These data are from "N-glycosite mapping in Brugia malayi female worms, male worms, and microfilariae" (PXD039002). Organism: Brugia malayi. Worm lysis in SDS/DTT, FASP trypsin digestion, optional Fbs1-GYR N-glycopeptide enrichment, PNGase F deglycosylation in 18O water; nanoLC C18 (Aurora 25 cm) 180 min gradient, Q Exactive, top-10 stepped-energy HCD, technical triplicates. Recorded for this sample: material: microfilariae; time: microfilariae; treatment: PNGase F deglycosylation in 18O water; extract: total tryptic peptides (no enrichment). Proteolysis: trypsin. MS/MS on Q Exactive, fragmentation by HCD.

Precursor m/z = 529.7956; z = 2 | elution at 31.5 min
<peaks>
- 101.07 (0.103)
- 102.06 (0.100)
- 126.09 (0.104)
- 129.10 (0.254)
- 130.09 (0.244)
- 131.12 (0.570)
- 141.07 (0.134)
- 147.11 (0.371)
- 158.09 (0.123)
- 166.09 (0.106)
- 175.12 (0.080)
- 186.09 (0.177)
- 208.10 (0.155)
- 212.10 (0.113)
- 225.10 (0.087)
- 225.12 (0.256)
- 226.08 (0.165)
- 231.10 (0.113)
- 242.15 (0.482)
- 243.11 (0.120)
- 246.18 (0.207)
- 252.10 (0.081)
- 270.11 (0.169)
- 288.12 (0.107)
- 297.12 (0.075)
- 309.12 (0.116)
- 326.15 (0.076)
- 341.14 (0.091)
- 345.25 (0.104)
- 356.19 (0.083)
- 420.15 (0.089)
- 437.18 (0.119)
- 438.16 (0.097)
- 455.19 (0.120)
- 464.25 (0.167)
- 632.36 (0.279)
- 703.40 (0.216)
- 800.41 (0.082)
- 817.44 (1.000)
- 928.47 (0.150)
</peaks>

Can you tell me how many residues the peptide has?
Peptide length = 10 residues.

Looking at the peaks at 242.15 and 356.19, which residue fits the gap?
The gap is 114.04, which matches asparagine (N), residue mass 114.04.

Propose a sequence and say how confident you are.
IQNAGTEVVK
Conf.: 99%
Runners-up: none in contention

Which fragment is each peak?
101.07 (imm(Q)), 102.06 (imm(E)), 129.10 (y1-H2O), 130.09 (y1-NH3), 147.11 (y1), 158.09 (int. NA-CO), 186.09 (int. NA), 225.12 (b2-NH3), 231.10 (int. TE), 242.15 (b2), 243.11 (int. QN), 246.18 (y2), 270.11 (int. GTE-H2O), 288.12 (int. GTE), 345.25 (y3), 356.19 (b3), 464.25 (y9-H2O++), 632.36 (y6), 703.40 (y7), 800.41 (y8-NH3), 817.44 (y8), 928.47 (y9-NH3)